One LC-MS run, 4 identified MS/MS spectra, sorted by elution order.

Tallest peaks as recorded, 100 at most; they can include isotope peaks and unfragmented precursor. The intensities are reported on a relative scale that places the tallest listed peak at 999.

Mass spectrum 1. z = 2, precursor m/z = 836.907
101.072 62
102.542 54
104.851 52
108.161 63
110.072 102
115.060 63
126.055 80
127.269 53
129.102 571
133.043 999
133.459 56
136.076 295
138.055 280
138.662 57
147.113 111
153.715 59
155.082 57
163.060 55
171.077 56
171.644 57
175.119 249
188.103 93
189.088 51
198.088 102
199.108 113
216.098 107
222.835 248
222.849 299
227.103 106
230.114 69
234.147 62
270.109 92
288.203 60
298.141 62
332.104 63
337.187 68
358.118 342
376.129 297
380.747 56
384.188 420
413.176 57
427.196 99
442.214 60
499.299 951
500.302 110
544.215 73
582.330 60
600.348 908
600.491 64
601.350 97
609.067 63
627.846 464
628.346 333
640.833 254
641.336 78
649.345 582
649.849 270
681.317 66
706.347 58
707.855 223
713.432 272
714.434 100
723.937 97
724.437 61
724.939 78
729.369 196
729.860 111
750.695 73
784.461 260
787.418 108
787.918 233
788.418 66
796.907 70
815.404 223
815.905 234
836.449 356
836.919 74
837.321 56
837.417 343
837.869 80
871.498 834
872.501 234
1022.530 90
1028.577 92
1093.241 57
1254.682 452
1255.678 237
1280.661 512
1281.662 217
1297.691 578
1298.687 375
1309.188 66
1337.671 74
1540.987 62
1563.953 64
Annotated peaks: y(1)+ (175.119), y(2)+ (288.203), y(5)+ (499.299), y(6)+ (600.348), y(7)+ (713.432), y(8)+ (784.461), y(9)+ (871.498), y(10)+ (1028.577), y(13)+ (1297.691), y(13)++ (649.345), y(14)++ (729.369), b(2)+ (216.098), b(3)+ (376.129), y(6)-H2O+ (582.330), y(13)-NH3+ (1280.661), y(13)-NH3++ (640.833), b(2)-H2O+ (198.088), b(3)-H2O+ (358.118), a(2)+ (188.103), int(PG) (155.082), int(TP) (199.108), int(PGD) (270.109), int(PGDR[Deamidated]) (427.196), imm(C(cam)) (133.043), y(5)+ iso1 (500.302), y(6)+ iso1 (601.350), y(13)-NH3++ iso1 (641.336), y(13)++ iso1 (649.849), y(7)+ iso1 (714.434), y(9)+ iso1 (872.501), y(13)-NH3+ iso1 (1281.662), y(13)+ iso1 (1298.687)
First choice: NTC[Carbamidomethyl]PGDR[Deamidated]SAITPGGLR [firm]
Mods: carbamidomethylation on C3 and citrullination on R7 | Bond coverage: 10 of 15 | Protein: Serine hydroxymethyltransferase, mitochondrial (SHMT2, P34897) | Precursor neutral mass: 1671.799 Da

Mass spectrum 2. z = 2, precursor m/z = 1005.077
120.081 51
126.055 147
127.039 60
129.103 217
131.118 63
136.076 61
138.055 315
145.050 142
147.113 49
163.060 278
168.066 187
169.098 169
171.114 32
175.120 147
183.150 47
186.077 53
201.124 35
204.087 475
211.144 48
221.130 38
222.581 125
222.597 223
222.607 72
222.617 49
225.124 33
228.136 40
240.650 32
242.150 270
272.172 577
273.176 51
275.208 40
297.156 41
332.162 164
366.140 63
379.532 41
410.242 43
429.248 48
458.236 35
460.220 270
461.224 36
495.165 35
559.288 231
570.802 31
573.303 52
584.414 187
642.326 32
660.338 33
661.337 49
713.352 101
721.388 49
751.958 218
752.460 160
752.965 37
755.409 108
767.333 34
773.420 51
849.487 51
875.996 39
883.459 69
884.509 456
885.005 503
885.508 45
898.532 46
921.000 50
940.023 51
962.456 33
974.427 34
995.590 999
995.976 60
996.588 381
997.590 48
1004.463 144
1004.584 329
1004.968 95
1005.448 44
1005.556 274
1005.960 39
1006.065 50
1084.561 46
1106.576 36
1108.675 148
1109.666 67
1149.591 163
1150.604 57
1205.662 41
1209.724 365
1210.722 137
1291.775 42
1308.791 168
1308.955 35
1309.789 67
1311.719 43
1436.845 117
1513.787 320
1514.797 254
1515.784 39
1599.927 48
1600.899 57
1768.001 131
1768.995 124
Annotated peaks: y(1)+ (147.113), y(2)+ (275.208), y(5)+ (584.414), y(8)+ (898.532), y(9)+ (995.590), y(10)+ (1108.675), y(11)+ (1209.724), y(12)+ (1308.791), y(13)+ (1436.845), y(14)+ (1599.927), y(16)+ (1768.001), y(16)++ (884.509), b(2)+ (242.150), b(4)+ (410.242), b(5)+ (573.303), y(1)-H2O+ (129.103), y(12)-NH3+ (1291.775), y(16)-NH3++ (875.996), y(17)-NH3++ (940.023), b(2)-NH3+ (225.124), int(QPA) (297.156), int(PAY) (332.162), int(QPAY) (460.220), int(PAYQV) (559.288), int(PAYQVT) (660.338), imm(Y) (136.076), int(QPAY) iso1 (461.224), y(16)++ iso1 (885.005), y(16)++ iso2 (885.508), y(9)+ iso1 (996.588), y(9)+ iso2 (997.590), y(11)+ iso1 (1210.722), y(12)+ iso1 (1309.789), y(16)+ iso1 (1768.995)
First choice: LQPAYQVTLPGQEPIVKK [firm]
Mods: none | Bond coverage: 11 of 17 | Protein: Eukaryotic translation initiation factor 2D (EIF2D, P41214) | Precursor neutral mass: 2008.139 Da

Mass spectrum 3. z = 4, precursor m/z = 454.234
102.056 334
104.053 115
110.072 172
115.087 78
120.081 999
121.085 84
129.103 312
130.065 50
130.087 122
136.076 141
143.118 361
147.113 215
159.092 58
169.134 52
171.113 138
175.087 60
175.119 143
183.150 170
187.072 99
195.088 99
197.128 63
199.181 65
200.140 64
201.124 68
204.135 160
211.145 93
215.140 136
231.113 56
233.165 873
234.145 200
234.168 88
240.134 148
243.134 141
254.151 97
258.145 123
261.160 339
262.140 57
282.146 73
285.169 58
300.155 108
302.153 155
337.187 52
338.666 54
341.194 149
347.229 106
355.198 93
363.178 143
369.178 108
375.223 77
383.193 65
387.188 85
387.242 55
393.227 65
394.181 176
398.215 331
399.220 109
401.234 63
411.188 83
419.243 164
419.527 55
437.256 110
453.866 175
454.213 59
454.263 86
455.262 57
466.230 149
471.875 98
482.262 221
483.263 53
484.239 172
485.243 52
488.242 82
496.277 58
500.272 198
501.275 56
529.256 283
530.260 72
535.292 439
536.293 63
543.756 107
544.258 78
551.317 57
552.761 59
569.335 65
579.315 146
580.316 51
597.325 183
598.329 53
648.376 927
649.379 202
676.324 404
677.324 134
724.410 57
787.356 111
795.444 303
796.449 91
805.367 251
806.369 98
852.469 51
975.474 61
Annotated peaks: y(1)+ (147.113), y(2)+ (204.135), y(3)+ (341.194), y(4)+ (398.215), y(5)+ (529.256), y(6)+ (676.324), y(6)++ (338.666), y(7)+ (805.367), y(9)+ (975.474), y(9)++ (488.242), y(10)++ (552.761), b(2)+ (258.145), b(3)+ (387.188), b(4)+ (500.272), b(5)+ (597.325), y(1)-H2O+ (129.103), y(1)-NH3+ (130.087), y(7)-H2O+ (787.356), y(7)-H2O++ (394.181), y(10)-H2O++ (543.756), b(2)-H2O+ (240.134), b(3)-H2O+ (369.178), b(4)-H2O+ (482.262), b(5)-H2O+ (579.315), b(9)-H2O++ (496.277), a(1)+ (102.056), int(IEG-H2O) (282.146), int(IEG) (300.155), imm(M) (104.053), imm(H) (110.072), imm(F) (120.081), imm(F) iso1 (121.085), y(4)+ iso1 (399.220), b(4)-H2O+ iso1 (483.263), b(4)+ iso1 (501.275), y(5)+ iso1 (530.260), y(10)-H2O++ iso1 (544.258), b(5)-H2O+ iso1 (580.316), b(5)+ iso1 (598.329), y(6)+ iso1 (677.324), y(7)+ iso1 (806.369)
First choice: EKEIPIEGLEFMGHGK [firm]
Mods: none | Bond coverage: 13 of 15 | Protein: TP53-regulated inhibitor of apoptosis 1 (TRIAP1, O43715) | Precursor neutral mass: 1812.907 Da

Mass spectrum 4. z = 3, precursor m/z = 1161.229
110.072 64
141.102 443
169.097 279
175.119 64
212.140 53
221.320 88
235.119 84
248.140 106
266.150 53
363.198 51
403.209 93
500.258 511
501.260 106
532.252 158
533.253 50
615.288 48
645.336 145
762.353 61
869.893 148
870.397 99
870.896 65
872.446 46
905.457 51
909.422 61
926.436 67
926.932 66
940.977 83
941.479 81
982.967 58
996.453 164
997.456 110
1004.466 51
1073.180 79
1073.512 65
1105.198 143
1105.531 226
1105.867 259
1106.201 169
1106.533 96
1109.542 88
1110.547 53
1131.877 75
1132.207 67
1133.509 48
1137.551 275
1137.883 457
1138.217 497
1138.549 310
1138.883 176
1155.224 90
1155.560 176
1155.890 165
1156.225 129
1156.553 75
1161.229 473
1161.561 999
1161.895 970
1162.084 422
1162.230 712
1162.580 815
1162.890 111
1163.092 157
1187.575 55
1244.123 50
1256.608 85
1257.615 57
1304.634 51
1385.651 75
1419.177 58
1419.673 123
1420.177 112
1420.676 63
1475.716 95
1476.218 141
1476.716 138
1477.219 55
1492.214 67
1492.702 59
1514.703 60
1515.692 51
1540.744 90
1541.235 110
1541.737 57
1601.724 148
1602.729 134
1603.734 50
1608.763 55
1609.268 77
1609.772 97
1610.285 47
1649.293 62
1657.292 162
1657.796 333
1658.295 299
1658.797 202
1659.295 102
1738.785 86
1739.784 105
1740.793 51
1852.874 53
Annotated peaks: y(1)+ (175.119), y(3)+ (363.198), y(4)+ (500.258), y(5)+ (615.288), y(6)+ (762.353), y(7)+ (909.422), y(8)+ (996.453), y(9)+ (1109.542), y(10)+ (1256.608), y(11)+ (1385.651), y(12)+ (1514.703), y(13)+ (1601.724), y(14)+ (1738.785), y(14)++ (869.893), y(15)++ (926.436), y(23)++ (1419.177), y(24)++ (1475.716), y(26)++ (1608.763), y(27)++ (1657.292), y(27)+++ (1105.198), y(28)+++ (1137.551), b(2)+ (169.097), b(3)+ (266.150), b(4)+ (403.209), b(5)+ (532.252), b(6)+ (645.336), b(9)+ (1004.466), b(10)+ (1133.509), b(15)++ (872.446), b(16)++ (940.977), b(3)-H2O+ (248.140), a(2)+ (141.102), prec-H2O+++ (1155.224), prec+++ (1161.229), int(PH) (235.119), imm(H) (110.072), y(4)+ iso1 (501.260), b(5)+ iso1 (533.253), y(14)++ iso1 (870.397), y(14)++ iso2 (870.896), y(15)++ iso1 (926.932), b(16)++ iso1 (941.479), y(8)+ iso1 (997.456), y(27)+++ iso1 (1105.531), y(27)+++ iso2 (1105.867), y(27)+++ iso3 (1106.201), y(9)+ iso1 (1110.547), y(28)+++ iso1 (1137.883), y(28)+++ iso2 (1138.217), y(28)+++ iso3 (1138.549), prec-H2O+++ iso1 (1155.560), prec-H2O+++ iso2 (1155.890), prec-H2O+++ iso3 (1156.225), prec+++ iso1 (1161.561), prec+++ iso2 (1161.895), prec+++ iso3 (1162.230), y(10)+ iso1 (1257.615), y(23)++ iso1 (1419.673), y(23)++ iso2 (1420.177), y(23)++ iso3 (1420.676), y(24)++ iso1 (1476.218), y(24)++ iso2 (1476.716), y(24)++ iso3 (1477.219), y(13)+ iso1 (1602.729), y(13)+ iso2 (1603.734), y(26)++ iso1 (1609.268), y(26)++ iso2 (1609.772), y(26)++ iso3 (1610.285), y(27)++ iso1 (1657.796), y(27)++ iso2 (1658.295), y(27)++ iso3 (1658.797), y(14)+ iso1 (1739.784), y(14)+ iso2 (1740.793)
First choice: APPHELTEEEKQQILHSEEFLSFFDHSTR [firm]
Mods: none | Bond coverage: 22 of 28 | Protein: Cytoplasmic dynein 1 intermediate chain 2 (DYNC1I2, Q13409) | Precursor neutral mass: 3480.665 Da

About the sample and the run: Organism(s): Homo sapiens. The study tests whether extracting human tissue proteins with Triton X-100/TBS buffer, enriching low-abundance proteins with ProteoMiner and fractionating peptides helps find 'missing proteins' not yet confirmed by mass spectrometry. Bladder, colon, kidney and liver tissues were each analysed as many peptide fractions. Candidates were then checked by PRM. Sample conditions: material: bladder tissue; method: LC-MS/MS, Q Exactive HF. Proteolysis: trypsin. Fragmentation used: HCD.